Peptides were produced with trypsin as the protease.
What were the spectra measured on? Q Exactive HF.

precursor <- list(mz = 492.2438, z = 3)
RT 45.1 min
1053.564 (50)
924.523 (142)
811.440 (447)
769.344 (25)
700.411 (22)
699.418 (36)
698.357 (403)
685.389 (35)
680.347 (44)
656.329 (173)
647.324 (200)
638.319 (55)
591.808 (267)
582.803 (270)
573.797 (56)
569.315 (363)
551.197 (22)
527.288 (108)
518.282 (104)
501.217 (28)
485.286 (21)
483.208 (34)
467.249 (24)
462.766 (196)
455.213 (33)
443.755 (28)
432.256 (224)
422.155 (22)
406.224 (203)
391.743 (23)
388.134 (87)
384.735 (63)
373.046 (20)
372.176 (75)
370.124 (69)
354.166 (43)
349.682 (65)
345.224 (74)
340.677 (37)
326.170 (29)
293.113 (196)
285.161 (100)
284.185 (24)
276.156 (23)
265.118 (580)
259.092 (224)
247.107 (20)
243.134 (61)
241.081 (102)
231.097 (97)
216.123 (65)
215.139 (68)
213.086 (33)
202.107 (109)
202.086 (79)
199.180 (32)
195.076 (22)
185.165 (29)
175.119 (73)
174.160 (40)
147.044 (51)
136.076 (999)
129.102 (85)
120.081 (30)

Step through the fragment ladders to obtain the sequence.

Converting the precursor at m/z 492.2438 (3+) to neutral mass gives 1473.710 Da.

The y series is read from the C-terminus and starts from water plus a proton (19.018):
y1 175.119: +156.101 = R
y3 345.224: +170.105 = a gap that could be A + V, or G + L/I
y4 432.256: +87.032 = S
y5 569.315: +137.059 = H
y6 698.357: +129.042 = E
y7 811.440: +113.083 = L/I
y8 924.523: +113.083 = L/I
y9 1053.564: +129.041 = E
Mass difference, last y ion to MH+: 421.15 = a gap, not read here

b ions: N-terminus first, starting mass one proton (1.007):
b2 293.113: +292.106 = a gap that could be E + Y
b3 422.155: +129.042 = E
b4 551.197: +129.042 = E

So far the sequence reads [gap 292.106]EELLEHS[gap 170.105]R, with masses in place of the unread parts. Read L as L or I.

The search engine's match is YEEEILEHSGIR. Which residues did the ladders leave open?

YE weighs 292.106, for the gap of 292.106.
GI weighs 170.106, for the gap of 170.105.
Total: 1473.710 Da calculated, 1473.710 Da from the precursor.

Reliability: almost certain, 99%
Peak labels: 136.076 -> Imm-Y, 175.119 -> y1, 215.139 -> internal EI-CO, 231.097 -> internal EE-CO, 241.081 -> internal EE-H2O, 243.134 -> internal EI, 259.092 -> internal EE, 265.118 -> a2, 276.156 -> y5-H2O(2+), 285.161 -> y5(2+), 293.113 -> b2, 340.677 -> y6-H2O(2+), 345.224 -> y3, 349.682 -> y6(2+), 354.166 -> internal EEI-H2O, 370.124 -> internal EEE-H2O, 372.176 -> internal EEI, 388.134 -> internal EEE, 406.224 -> y7(2+), 422.155 -> b3, 432.256 -> y4, 462.766 -> y8(2+), 501.217 -> internal EEEI, 518.282 -> y9-H2O(2+), 527.288 -> y9(2+), 551.197 -> b4, 569.315 -> y5, 582.803 -> y10-H2O(2+), 591.808 -> y10(2+), 647.324 -> y11-H2O(2+), 656.329 -> y11(2+), 680.347 -> y6-H2O, 698.357 -> y6, 811.440 -> y7, 924.523 -> y8, 1053.564 -> y9